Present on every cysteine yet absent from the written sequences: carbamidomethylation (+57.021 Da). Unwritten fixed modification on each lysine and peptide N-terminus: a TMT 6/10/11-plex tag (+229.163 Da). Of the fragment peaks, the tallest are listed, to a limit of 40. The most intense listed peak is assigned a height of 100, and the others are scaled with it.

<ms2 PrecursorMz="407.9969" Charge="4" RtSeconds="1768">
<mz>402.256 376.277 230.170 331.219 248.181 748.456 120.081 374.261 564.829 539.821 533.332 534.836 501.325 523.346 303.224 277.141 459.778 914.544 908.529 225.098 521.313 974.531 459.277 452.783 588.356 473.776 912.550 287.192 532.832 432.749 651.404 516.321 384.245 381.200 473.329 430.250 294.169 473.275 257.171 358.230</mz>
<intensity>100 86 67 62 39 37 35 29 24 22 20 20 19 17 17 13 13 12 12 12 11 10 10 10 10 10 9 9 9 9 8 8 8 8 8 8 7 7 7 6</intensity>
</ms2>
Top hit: TAVSHRPGAFK
Match confidence: 99%
PTMs: only the fixed ones; Formula: C68[13C]8H123N19[15N]2O18; Calculated monoisotopic mass: 1627.9564 Da; Matched intensity: 71%; Bonds covered: 9 of 10; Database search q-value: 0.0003; Protein match: LOW QUALITY PROTEIN: myeloid-derived growth factor-like (LOC100774469, A0A9J7H385); Precursor neutral mass: 1627.958 Da
Assignments: 120.081 [immonium F], 225.098 [int. SH], 230.170 [tag ion], 294.169 [int. HR], 303.224 [a1], 331.219 [b1], 374.261 [a2], 376.277 [y1], 381.200 [int. SHR], 384.245 [b2-H2O], 402.256 [b2], 432.749 [b6-NH3++], 452.783 [y6++], 473.329 [a3], 501.325 [b3], 521.313 [y7++], 523.346 [y2], 564.829 [y8++], 588.356 [b4], 651.404 [y4], 748.456 [y5]

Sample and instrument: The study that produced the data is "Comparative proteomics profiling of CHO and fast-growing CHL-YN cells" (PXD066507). The specimen is from Cricetulus griseus. Experimental condition: tmt channels: CHO-K1-IgG cells, CHL-YN-IgG cells, lung tissue (triplicates); fraction: 12. The protease here was trypsin. The fragmentation method was HCD, and the measurements were made on Orbitrap Fusion Lumos.